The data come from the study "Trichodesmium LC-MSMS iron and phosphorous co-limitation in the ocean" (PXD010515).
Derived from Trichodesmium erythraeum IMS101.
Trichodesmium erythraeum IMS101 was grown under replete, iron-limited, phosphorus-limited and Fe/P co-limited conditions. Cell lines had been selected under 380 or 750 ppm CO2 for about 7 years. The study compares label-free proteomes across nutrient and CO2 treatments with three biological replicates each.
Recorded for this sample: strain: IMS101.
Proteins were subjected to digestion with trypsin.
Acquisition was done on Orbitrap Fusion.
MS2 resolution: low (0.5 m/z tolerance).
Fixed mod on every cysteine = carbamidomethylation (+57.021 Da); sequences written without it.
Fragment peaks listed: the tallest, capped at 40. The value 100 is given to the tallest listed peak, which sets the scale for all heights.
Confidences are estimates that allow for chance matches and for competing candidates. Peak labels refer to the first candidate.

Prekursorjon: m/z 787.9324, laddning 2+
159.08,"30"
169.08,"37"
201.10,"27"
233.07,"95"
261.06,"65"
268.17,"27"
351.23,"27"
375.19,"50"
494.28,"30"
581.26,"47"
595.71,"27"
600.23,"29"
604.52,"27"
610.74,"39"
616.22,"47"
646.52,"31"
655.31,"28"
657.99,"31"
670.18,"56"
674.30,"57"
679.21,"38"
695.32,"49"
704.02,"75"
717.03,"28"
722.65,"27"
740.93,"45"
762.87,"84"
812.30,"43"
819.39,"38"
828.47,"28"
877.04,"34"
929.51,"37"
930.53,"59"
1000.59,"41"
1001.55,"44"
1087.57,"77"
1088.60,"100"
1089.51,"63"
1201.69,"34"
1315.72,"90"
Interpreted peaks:
  828.47 y7+
  929.51 y8+
  1000.59 y9+
  1087.57 y10+
  657.99 y12++
  261.06 b2+
  375.19 b3+
  233.07 a2+
Best hit: M(+15.99)INLSATAVQEIIR [very strong]
Modifications: oxidation on M1; Formula: C67H119N19O22S; Calculated mass: 1573.8498 Da